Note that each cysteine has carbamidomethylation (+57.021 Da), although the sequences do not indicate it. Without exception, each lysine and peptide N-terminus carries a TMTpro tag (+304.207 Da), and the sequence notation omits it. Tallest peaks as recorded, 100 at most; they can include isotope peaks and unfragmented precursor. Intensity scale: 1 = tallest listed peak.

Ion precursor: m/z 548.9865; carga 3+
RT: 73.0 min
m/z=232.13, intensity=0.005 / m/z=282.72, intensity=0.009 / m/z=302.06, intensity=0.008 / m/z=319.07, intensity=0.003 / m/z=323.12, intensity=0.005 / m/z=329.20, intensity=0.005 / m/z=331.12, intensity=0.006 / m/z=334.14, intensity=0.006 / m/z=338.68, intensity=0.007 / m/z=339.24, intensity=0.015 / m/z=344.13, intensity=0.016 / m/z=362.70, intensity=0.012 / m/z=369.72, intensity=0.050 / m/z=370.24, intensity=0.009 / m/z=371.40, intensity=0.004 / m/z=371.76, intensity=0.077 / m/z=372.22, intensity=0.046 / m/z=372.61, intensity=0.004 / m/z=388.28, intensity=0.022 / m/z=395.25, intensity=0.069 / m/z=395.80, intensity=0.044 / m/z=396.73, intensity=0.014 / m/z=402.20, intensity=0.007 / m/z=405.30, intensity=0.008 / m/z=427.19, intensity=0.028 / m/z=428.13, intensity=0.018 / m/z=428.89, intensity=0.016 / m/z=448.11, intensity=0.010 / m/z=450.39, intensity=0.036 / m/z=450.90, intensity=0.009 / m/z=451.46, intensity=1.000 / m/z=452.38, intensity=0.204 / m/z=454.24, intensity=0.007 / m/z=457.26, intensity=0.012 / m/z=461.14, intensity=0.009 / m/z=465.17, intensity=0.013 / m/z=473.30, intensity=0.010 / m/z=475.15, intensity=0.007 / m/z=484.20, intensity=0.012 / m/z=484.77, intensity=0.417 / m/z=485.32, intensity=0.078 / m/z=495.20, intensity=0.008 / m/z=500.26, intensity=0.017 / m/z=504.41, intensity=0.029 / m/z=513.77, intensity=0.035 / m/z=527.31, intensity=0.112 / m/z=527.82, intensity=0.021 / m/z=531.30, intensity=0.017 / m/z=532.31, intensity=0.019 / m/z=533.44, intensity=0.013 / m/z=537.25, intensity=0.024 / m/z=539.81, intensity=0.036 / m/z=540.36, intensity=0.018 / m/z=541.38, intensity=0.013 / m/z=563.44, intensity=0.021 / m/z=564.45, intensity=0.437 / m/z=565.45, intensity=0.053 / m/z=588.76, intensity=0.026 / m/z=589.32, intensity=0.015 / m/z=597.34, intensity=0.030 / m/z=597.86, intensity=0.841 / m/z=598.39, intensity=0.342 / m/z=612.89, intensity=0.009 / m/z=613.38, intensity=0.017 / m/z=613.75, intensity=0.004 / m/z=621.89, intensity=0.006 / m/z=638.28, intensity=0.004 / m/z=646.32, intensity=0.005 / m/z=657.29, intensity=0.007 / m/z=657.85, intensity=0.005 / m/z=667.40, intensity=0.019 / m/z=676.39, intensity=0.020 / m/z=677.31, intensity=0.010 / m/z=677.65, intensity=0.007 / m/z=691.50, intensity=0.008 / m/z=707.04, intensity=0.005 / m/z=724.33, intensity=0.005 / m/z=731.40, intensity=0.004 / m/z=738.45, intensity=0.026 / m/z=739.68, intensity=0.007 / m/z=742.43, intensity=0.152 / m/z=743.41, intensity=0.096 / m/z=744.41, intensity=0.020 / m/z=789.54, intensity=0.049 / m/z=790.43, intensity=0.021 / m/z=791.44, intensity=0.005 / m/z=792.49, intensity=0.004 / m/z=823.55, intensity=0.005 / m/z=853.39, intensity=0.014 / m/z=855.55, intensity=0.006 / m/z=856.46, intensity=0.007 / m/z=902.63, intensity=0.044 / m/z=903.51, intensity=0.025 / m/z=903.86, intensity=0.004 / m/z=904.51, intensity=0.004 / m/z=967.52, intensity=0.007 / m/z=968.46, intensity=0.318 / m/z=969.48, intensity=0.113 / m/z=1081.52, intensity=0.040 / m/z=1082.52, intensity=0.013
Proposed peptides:
- AQYADDLLK (0.99)
Modifications: only the fixed ones
Chemical formula: C62[13C]14H123N13[15N]4O22
Precursor mass error: -0.2 ppm
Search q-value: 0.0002
From protein: DNA double-strand break repair Rad50 ATPase (KY5_6483, A0A291QIF9)
Protein positions: 309-317
Organism: Streptomyces formicae
Precursor neutral mass: 1643.938 Da
Assigned peaks:
- b4++, 369.72
- b5++, 427.19
- y1+, 451.46
- y1+ iso1, 452.38
- b6++, 484.77
- b2+, 504.41
- y2+, 564.45
- y2+ iso1, 565.45
- b8++, 597.86
- b4+, 738.45
- b6+, 968.46
- b6+ iso1, 969.48
- b7+, 1081.52
- b7+ iso1, 1082.52

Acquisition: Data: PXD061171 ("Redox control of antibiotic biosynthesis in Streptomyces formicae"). The sample analysed here came from Streptomyces formicae. Recorded for this sample: material: whole-cell biomass; medium: SFM agar; time: 5 days growth. The digesting enzyme was trypsin. The peptide ions were fragmented by CID; the mass spectrometer was Orbitrap Eclipse. Fragment m/z values are accurate only to about 0.5.